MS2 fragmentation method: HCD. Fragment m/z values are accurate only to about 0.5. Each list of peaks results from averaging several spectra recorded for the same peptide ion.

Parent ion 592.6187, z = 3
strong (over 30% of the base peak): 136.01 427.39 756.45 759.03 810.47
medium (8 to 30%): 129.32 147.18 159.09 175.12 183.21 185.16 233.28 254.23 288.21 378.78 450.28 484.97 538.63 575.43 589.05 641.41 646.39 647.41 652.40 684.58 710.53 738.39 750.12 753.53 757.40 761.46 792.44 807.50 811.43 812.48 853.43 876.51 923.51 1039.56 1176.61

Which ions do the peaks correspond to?
147.18: y1
652.40: y5
753.53: y6
810.47: y7
923.51: y8
254.23: b2
641.41: b7
756.45: b8
378.78: b8(2+)
853.43: b9
427.39: b9(2+)
759.03: b15(2+)
792.44: y7-H2O
738.39: b8-H2O
684.58: b14-H2O(2+)
750.12: b15-H2O(2+)
757.40: b8+i
811.43: y7+i

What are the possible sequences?
RPGAGSDDPLGTC(+57.02)TMIK (very strong)

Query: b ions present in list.
b2, b7, b8, b9 and b15.

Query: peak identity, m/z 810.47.
m/z 810.47 is assigned as y7, that is, the last 7 residues (GTCTMIK), charge 1+.

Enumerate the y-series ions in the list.
y1, y5, y6, y7 and y8.